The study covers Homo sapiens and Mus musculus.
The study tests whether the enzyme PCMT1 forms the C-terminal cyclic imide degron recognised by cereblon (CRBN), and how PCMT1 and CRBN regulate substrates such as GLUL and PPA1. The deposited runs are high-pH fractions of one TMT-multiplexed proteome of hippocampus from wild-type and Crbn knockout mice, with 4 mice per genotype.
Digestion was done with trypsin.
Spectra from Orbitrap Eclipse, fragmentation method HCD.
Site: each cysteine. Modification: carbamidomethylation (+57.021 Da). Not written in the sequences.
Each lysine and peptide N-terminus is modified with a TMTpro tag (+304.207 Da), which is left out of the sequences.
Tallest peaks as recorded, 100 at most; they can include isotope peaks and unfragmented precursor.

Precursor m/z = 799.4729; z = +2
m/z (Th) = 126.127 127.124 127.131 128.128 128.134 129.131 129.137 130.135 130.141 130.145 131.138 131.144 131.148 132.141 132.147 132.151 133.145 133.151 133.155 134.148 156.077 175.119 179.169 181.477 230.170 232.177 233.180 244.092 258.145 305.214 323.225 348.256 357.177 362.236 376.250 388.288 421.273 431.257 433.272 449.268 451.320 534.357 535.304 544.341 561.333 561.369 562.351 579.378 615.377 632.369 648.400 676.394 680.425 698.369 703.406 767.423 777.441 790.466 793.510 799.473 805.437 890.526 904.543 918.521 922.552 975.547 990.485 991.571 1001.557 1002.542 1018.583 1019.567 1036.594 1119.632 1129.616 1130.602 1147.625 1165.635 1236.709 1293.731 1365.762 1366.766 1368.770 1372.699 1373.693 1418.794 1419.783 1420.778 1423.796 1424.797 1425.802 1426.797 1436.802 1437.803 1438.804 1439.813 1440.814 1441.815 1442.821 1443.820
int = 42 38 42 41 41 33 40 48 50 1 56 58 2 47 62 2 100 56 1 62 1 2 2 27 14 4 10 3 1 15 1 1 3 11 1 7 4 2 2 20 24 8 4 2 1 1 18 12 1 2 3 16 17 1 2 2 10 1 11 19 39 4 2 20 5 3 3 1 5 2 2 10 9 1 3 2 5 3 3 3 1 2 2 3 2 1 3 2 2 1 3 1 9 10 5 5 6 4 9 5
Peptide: GSINELTQK
Confidence: 0.99
Modifications: only the fixed ones
Calculated mass: 1596.9332 Da
Intensity explained: 86%
Bond coverage: 8 of 8
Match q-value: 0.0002
Protein match: Early endosome antigen 1 (Eea1, Q8BL66)
Measured neutral mass: 1596.931 Da
Peak annotations: reporter ion 133.145, reporter ion 132.147, reporter ion 134.148, reporter ion 131.144, reporter ion 131.138, reporter ion 133.151, reporter ion 130.141, reporter ion 130.135, reporter ion 132.141, reporter ion 126.127, reporter ion 127.131, reporter ion 128.128, reporter ion 128.134, reporter ion 129.137, b5 805.437, reporter ion 127.124, reporter ion 129.131, y1 451.320, b6 918.521, b2 449.268, p^2+ 799.473, b3 562.351, y3 680.425, b4 676.394, cleaved tag 305.214, y2 579.378, b1 362.236, y4 793.510, b7 1019.567, a5 777.441, y6 1036.594, a3 534.357, b8 1147.625, b7-H2O 1001.557, y5 922.552, a6 890.526, a2 421.273, internal NE 244.092, b8-H2O 1129.616, y8 1236.709, a4 648.400, internal INE 357.177, y6-H2O 1018.583, b2-H2O 431.257, b3-H2O 544.341, b8-NH3 1130.602, b7-NH3 1002.542, y5-H2O 904.543, reporter ion 132.151, reporter ion 131.148, reporter ion 130.145, a7 991.571, reporter ion 133.155, p-H2O^2+ 790.466, a8 1119.632, y2-H2O 561.369